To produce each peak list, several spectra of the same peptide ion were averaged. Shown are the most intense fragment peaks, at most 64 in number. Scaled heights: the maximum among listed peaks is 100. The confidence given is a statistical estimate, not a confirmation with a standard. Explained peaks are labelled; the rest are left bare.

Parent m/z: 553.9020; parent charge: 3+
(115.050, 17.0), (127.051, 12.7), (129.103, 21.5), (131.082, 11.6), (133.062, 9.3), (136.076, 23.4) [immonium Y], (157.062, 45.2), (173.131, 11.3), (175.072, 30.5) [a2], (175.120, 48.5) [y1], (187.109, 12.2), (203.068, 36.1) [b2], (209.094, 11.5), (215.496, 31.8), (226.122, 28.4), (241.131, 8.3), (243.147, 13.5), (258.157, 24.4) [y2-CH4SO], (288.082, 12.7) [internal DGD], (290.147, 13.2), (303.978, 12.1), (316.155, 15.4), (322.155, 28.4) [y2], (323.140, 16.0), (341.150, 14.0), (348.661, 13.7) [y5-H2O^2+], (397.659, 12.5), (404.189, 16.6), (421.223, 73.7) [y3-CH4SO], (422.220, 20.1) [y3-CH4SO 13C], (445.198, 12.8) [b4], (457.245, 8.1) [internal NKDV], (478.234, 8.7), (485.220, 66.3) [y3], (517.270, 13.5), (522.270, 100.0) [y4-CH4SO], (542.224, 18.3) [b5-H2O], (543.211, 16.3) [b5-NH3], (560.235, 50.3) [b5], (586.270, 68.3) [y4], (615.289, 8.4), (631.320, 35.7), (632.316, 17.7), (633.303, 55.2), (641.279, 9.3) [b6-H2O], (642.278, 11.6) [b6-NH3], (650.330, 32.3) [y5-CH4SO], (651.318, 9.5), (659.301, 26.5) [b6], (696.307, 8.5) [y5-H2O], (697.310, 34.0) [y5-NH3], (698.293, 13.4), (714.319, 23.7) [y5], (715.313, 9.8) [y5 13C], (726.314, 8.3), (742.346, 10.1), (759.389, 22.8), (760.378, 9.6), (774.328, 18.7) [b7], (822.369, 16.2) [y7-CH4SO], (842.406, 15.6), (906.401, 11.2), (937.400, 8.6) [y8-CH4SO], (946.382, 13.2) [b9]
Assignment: SDNKDVDGDQTYM(ox)R, 99%
PTMs: oxidation on M13; Monoisotopic mass: 1658.6842 Da; Matched intensity: 60%; Order taken from the database: S1-D2, N3-K4, G8-D9

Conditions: Species sampled: Escherichia coli. Fragmentation method: HCD.